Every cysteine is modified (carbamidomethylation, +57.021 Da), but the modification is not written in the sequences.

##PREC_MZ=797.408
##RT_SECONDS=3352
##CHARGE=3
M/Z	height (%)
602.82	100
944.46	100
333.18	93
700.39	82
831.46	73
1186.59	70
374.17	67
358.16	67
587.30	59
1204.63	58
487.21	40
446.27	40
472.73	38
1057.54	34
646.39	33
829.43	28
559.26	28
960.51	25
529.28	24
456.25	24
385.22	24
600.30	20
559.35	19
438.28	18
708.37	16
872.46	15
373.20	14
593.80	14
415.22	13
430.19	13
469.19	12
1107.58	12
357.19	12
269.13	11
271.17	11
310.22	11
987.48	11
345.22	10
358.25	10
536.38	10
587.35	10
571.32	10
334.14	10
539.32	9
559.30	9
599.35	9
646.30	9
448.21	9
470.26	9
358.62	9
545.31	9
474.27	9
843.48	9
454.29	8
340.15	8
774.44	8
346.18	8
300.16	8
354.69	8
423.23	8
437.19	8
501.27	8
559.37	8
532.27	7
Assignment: RVEAMIEDLEPFEGQSLLDAK - 99%
Modified residues: none | Chemical formula: C104H168N26O36S | Calculated monoisotopic mass: 2389.1835 Da | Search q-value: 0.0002
Explained peaks:
271.17: y5-H2O^2+
333.18: y3
340.15: internal IED-H2O
358.16: internal IED
374.17: internal MIE
385.22: b3
415.22: b7^2+
446.27: y4
456.25: b4
472.73: b8^2+
487.21: internal EDLE
529.28: b9^2+
559.26: internal PFEGQ
559.30: a5
559.35: y5
587.30: b5
593.80: b10^2+
602.82: y11^2+
646.39: y6
700.39: b6
774.44: y7
829.43: b7
831.46: y8
944.46: b8
960.51: y9
1057.54: b9
1107.58: y10
1186.59: b10
1204.63: y11

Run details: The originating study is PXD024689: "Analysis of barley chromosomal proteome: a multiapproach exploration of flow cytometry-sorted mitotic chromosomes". The material is from Hordeum vulgare. Conditions of this sample: strain: Morex. Proteins were digested with trypsin. Measurements were performed with maXis as the instrument.